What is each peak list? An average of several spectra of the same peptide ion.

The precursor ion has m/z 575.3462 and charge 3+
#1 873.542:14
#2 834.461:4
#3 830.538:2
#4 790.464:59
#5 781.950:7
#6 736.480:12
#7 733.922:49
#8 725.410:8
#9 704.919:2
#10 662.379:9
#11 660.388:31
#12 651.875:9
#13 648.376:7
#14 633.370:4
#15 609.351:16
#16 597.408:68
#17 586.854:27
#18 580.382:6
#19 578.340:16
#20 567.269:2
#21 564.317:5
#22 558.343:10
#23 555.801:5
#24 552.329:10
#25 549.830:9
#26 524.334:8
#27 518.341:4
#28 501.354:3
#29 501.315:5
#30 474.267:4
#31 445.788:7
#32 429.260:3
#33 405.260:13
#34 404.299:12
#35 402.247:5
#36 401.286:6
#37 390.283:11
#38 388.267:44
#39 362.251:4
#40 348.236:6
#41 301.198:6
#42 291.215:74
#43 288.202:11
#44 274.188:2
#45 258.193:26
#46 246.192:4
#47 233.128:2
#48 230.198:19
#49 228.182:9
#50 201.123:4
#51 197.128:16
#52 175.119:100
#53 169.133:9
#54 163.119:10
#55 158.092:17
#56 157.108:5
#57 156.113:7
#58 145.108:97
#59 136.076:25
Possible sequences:
1. (itraq4)-LFFGPQHRPVILR - 99%
Calculated mass: 1723.0168 Da
Explained intensity: 66%
Bonds covered: 9 of 12
Order taken from the database: P5-Q6, H7-R8, P9-V10
Peak labels: 175.119 y1; 145.108 tag ion; 597.408 y5; 733.922 y12^2+; 660.388 y11^2+; 586.854 y10^2+; 258.193 b1; 230.198 a1; 158.092 y1-NH3; 609.351 b4; 578.340 y10-NH3^2+; 197.128 int. PV; 873.542 y7-NH3; 405.260 b2; 736.480 y6-NH3; 288.202 y2; 558.343 y9^2+; 552.329 b3; 169.133 int. PV-CO; 549.830 y9-NH3^2+; 651.875 y11-NH3^2+; 662.379 b10^2+; 524.334 a3; 725.410 y12-NH3^2+; 445.788 y7^2+; 401.286 y3; 580.382 y5-NH3; 157.108 y1-H2O; 555.801 b8-NH3^2+; 564.317 b8^2+; 834.461 b6

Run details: The sample was obtained from Plasmodium falciparum. The technique used to fragment the peptides was HCD.